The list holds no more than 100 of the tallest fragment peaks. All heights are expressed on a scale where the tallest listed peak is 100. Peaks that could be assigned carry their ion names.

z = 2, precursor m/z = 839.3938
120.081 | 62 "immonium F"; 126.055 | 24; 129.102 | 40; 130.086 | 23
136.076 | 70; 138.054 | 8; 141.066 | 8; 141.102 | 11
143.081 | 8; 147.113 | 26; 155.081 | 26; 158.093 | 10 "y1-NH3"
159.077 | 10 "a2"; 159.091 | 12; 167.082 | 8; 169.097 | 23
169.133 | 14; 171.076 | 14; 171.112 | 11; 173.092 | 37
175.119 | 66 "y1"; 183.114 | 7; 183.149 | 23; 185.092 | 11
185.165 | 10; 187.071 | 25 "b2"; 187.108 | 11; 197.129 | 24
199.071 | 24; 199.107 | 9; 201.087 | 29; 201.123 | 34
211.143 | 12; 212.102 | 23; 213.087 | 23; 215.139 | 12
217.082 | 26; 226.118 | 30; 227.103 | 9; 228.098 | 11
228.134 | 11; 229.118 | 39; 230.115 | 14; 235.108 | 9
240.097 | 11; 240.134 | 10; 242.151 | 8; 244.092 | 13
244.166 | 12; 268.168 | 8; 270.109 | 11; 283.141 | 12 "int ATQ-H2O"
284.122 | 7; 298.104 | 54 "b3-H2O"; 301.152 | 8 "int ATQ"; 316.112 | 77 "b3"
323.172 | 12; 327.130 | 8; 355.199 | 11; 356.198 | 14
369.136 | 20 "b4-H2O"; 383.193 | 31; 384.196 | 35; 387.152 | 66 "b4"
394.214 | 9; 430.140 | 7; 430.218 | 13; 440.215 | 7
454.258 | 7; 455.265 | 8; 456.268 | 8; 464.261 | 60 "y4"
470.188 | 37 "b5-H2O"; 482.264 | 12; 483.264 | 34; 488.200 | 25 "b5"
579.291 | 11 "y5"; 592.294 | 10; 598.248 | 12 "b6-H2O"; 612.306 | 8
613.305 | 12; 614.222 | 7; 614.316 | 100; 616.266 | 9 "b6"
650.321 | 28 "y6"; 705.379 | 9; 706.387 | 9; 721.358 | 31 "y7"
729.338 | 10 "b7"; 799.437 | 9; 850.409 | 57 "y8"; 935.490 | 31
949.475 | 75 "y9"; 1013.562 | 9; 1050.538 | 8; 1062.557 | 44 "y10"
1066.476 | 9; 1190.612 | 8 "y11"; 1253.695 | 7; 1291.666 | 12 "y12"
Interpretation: [+42.0106]-GSEATQLVEAADFAAR
Match probability: 0.90
Chemical formula: C71H112N20O27
Calculated mass: 1676.8006 Da
Bonds covered: 12 of 15
Source protein: Guanosine-3',5'-bis(diphosphate) 3'-pyrophosphohydrolase MESH1 (HDDC3, A0ABI7YD34)
Position in protein: 2-17
Protein's organism: Felis catus
Precursor neutral mass: 1676.773 Da
Order not shown by the fragments: G1-S2, F13-A15

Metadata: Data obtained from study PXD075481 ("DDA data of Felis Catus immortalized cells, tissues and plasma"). Material from Felis catus was analysed. The sample: material: brain tissue; health: healthy. The peptides come from proteins digested with trypsin. Acquisition: HCD on Q Exactive HF.